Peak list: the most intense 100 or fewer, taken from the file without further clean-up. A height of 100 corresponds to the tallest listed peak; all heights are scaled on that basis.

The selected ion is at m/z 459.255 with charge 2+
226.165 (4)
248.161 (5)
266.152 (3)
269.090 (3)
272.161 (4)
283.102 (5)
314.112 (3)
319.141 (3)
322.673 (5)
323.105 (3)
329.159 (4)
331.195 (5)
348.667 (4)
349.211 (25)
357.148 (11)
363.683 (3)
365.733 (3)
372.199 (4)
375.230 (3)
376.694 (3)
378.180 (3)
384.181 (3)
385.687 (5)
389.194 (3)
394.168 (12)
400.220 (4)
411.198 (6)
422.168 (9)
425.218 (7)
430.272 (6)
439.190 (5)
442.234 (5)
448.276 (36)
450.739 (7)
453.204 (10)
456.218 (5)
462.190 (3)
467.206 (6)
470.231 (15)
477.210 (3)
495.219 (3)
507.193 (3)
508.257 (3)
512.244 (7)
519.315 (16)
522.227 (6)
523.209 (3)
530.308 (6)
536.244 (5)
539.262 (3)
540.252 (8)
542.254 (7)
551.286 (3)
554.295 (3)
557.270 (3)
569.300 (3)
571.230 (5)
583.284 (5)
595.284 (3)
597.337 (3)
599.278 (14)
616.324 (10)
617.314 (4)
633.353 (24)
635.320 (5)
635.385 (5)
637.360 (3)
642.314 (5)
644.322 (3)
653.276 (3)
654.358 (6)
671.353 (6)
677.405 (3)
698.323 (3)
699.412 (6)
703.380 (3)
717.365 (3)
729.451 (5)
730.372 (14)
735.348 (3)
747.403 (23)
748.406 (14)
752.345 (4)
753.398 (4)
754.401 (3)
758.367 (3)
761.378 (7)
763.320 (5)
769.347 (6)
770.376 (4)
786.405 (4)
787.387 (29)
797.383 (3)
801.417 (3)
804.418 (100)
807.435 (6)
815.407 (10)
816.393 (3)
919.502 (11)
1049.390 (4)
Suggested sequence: LGNNAVTTK (very high)
PTMs: none | Bonds covered: 7 of 8 | Taxon: Flavobacterium johnsoniae | Observed mass: 916.495 Da | Order taken from the database: T8-K9
Peaks accounted for:
- y2, 248.161
- y3, 349.211
- y4, 448.276
- y5, 519.315
- y6, 633.353
- y7, 747.403
- y8, 804.418
- b5, 470.231
- b6, 569.300
- y3-H2O, 331.195
- y4-H2O, 430.272
- y6-NH3, 616.324
- y7-NH3, 730.372
- y8-H2O, 786.405
- y8-NH3, 787.387
- b5-NH3, 453.204
- b6-H2O, 551.286
- b8-H2O, 753.398
- precursor-NH3^2, 450.739
- int(AVT), 272.161
- y7 M+1, 748.406
- b8-H2O M+1, 754.401

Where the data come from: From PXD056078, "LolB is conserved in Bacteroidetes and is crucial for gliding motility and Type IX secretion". Sample: Flavobacterium johnsoniae. Digestion was done with trypsin. These spectra were measured on timsTOF Pro.